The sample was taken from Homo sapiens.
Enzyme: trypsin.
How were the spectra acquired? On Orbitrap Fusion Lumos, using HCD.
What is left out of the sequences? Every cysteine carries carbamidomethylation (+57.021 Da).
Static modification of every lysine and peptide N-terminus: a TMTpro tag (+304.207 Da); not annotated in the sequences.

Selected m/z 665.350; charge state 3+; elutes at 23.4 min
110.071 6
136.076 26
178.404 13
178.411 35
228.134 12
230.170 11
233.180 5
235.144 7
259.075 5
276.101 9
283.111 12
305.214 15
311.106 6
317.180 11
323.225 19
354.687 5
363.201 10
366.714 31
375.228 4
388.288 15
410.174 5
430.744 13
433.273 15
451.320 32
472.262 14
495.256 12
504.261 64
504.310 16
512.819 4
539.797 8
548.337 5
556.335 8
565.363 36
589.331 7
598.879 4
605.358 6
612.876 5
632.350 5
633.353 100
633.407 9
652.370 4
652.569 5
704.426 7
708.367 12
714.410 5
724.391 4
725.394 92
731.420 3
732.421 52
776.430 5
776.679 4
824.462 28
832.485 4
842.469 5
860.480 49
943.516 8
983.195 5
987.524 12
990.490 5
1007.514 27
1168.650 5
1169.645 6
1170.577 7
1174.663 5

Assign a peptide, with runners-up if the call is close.
QAEVQM[Oxidation]YVCNK (prob. 0.99)

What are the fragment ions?
immonium Y = 136.076; int(VQ) = 228.134; int(QM[Oxidation]) = 276.101; int(M[Oxidation]Y-CO) = 283.111; cleaved tag = 305.214; int(M[Oxidation]Y) = 311.106; y3-NH3 2+ = 354.687; y3 2+ = 363.201; int(M[Oxidation]YV) = 410.174; b1 = 433.273; y1 = 451.320; b2 = 504.310; y2-NH3 = 548.337; y2 = 565.363; a3 = 605.358; b3 = 633.353; a4 = 704.426; y3-NH3 = 708.367; b4-H2O = 714.410; y3 = 725.394; b4 = 732.421; y4 = 824.462; a5 = 832.485; b5-H2O = 842.469; b5 = 860.480; b6-CH4SO = 943.516; y5 = 987.524; b6-NH3 = 990.490; b6 = 1007.514; b7 = 1170.577

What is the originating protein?
Procollagen galactosyltransferase 1 (COLGALT1, Q8NBJ5), residues 275 to 285.